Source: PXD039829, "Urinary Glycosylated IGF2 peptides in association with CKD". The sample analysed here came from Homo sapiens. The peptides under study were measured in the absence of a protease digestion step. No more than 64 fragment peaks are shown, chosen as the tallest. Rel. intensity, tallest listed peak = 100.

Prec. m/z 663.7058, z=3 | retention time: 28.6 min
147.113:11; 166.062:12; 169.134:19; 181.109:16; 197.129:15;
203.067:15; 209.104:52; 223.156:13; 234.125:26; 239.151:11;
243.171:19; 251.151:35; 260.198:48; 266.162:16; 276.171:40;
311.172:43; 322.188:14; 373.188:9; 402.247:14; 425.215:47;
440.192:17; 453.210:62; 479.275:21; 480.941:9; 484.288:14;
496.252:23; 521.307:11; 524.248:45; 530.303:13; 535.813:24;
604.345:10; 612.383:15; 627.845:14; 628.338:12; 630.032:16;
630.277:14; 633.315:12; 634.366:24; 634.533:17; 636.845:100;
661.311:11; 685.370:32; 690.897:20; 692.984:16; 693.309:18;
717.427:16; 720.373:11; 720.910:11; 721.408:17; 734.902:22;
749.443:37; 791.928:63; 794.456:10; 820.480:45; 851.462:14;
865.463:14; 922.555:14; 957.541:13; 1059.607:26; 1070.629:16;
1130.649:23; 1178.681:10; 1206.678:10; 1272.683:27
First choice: SDLHAHKLRVDPVNFKL
Match confidence: confident
Error: -0.0 ppm | Cleavages seen: 9 of 16
Explained peaks:
147.113:11 "unknown"; 166.062:12 "unknown"; 169.134:19 "unknown"; 181.109:16 "unknown"; 197.129:15 "unknown";
203.067:15 "b2+"; 209.104:52 "unknown"; 223.156:13 "unknown"; 234.125:26 "unknown"; 239.151:11 "unknown";
243.171:19 "y2-NH3+"; 251.151:35 "unknown"; 260.198:48 "y2+"; 266.162:16 "unknown"; 276.171:40 "unknown";
311.172:43 "int PVN"; 322.188:14 "int LHA"; 373.188:9 "unknown"; 402.247:14 "unknown"; 425.215:47 "a4+";
440.192:17 "unknown"; 453.210:62 "b4+"; 479.275:21 "unknown"; 480.941:9 "unknown"; 484.288:14 "int LRVD";
496.252:23 "a5+"; 521.307:11 "y4+"; 524.248:45 "b5+"; 530.303:13 "unknown"; 535.813:24 "unknown";
604.345:10 "unknown"; 612.383:15 "unknown"; 627.845:14 "b11-H2O++"; 628.338:12 "b11-NH3++"; 630.032:16 "unknown";
630.277:14 "unknown"; 633.315:12 "a6+"; 634.366:24 "unknown"; 634.533:17 "unknown"; 636.845:100 "b11++";
661.311:11 "b6+"; 685.370:32 "b12++"; 690.897:20 "unknown"; 692.984:16 "unknown"; 693.309:18 "unknown";
717.427:16 "y6+"; 720.373:11 "unknown"; 720.910:11 "unknown"; 721.408:17 "unknown"; 734.902:22 "b13++";
749.443:37 "unknown"; 791.928:63 "b14++"; 794.456:10 "unknown"; 820.480:45 "unknown"; 851.462:14 "unknown";
865.463:14 "b15++"; 922.555:14 "unknown"; 957.541:13 "unknown"; 1059.607:26 "unknown"; 1070.629:16 "unknown";
1130.649:23 "unknown"; 1178.681:10 "unknown"; 1206.678:10 "unknown"; 1272.683:27 "b11+"